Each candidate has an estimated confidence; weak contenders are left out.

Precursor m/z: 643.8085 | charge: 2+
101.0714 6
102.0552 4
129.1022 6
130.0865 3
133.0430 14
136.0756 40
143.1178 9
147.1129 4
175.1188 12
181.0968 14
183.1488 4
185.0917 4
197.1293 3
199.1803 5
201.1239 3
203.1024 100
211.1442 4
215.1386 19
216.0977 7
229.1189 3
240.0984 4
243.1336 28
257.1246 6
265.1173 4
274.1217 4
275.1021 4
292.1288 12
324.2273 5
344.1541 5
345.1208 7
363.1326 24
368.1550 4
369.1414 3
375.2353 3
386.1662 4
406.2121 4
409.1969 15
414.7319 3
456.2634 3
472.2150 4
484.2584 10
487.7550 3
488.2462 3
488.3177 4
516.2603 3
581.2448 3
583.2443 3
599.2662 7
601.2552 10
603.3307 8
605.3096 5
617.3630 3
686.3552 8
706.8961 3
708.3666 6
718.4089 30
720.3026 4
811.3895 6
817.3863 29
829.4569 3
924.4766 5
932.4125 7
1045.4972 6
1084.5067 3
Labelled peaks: {"203.1024": "y2", "363.1326": "y3", "686.3552": "y6", "216.0977": "b2", "344.1541": "b3", "472.2150": "b4", "601.2552": "b5", "811.3895": "b7", "924.4766": "b8", "1084.5067": "b9", "185.0917": "y2-H2O", "345.1208": "y3-H2O", "583.2443": "b5-H2O", "324.2273": "PLL internal", "368.1550": "QQE-H2O internal", "386.1662": "QQE internal", "484.2584": "PLLC[Carbamidomethyl] internal", "101.0714": "Imm-Q", "102.0552": "Imm-E", "133.0430": "Imm-C(cam)"}
Assignment: SQQQEPLLC[Carbamidomethyl]PS, probability 99%
Chemical formula: C53H87N15O20S
Calculated mass: 1285.5973 Da
Mass error: +4.0 ppm
Share of listed intensity explained: 40%
Backbone bonds with an ion: 7 of 10
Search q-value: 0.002
Precursor neutral mass: 1285.602 Da
Termini: one end was not made by the enzyme

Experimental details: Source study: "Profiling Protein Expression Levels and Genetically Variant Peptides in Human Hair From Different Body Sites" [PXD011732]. The sample under study is from Homo sapiens. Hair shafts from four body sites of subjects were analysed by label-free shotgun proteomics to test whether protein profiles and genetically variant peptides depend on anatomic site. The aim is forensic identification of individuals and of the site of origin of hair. Digestion enzyme: trypsin. The peptide ions were fragmented by HCD; the mass spectrometer was Q Exactive.